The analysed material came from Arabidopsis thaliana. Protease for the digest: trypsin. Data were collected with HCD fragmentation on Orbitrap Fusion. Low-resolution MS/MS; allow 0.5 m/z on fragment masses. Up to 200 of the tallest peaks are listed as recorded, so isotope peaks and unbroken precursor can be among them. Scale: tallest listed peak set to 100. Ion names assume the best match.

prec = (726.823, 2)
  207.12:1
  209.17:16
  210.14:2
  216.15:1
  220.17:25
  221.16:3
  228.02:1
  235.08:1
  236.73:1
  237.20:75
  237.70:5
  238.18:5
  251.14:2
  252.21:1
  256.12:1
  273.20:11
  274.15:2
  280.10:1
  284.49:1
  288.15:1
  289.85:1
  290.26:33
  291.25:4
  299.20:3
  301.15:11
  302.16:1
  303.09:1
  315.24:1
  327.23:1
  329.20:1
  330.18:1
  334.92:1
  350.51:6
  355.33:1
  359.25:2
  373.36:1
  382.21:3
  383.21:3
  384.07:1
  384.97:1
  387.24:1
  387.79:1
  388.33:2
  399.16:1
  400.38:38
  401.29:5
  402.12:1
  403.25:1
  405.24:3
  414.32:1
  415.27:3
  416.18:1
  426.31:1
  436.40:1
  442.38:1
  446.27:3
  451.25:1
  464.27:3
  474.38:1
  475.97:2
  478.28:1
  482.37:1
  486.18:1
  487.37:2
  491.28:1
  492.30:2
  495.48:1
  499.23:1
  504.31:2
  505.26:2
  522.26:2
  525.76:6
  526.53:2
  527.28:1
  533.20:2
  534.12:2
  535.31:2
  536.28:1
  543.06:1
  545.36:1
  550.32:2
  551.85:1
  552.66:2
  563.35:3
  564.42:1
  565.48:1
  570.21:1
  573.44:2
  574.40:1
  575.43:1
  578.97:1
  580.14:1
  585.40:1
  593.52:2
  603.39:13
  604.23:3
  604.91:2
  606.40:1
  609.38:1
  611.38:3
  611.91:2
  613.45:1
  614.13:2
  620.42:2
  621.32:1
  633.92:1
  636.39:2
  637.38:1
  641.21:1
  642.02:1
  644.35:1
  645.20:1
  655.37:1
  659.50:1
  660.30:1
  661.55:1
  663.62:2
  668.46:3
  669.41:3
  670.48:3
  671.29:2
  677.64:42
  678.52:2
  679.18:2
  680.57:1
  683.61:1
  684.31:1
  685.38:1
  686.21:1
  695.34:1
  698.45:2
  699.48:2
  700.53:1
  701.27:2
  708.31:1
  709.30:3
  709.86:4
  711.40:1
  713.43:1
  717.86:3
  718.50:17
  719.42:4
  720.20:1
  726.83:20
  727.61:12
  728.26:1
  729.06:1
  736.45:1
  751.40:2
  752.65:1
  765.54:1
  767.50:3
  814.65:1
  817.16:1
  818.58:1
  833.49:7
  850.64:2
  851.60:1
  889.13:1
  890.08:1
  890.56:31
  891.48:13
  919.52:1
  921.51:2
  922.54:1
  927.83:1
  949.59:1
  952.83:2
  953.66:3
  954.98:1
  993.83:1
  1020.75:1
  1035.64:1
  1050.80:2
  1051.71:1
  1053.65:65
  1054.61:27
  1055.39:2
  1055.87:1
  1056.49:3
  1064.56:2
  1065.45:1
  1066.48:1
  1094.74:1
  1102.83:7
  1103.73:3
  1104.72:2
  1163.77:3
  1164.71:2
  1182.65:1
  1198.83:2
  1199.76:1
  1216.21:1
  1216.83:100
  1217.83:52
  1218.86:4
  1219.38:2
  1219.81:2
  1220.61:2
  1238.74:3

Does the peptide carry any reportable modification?
No, none to report.

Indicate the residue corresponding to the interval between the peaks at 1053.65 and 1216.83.
The spacing comes out at 163.18. That corresponds to tyrosine (Y), residue mass 163.06.

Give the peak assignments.
290.26 y2; 405.24 y3; 603.39 y5; 718.50 y6; 833.49 y7; 890.56 y8; 1053.65 y9; 1216.83 y10; 677.64 y11++; 237.20 b2; 400.38 b3; 563.35 b4; 620.42 b5; 850.64 b7; 1163.77 b10; 273.20 y2-NH3; 220.17 b2-NH3; 209.17 a2; 401.29 b3 iso1; 564.42 b4 iso1; 604.23 y5 iso1; 621.32 b5 iso1; 719.42 y6 iso1; 851.60 b7 iso1; 891.48 y8 iso1; 1054.61 y9 iso1; 1164.71 b10 iso1; 1217.83 y10 iso1

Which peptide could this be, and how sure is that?
VHYYGDDVVDDR
Estimated probability: 0.99

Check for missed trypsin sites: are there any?
Missed cleavages: none.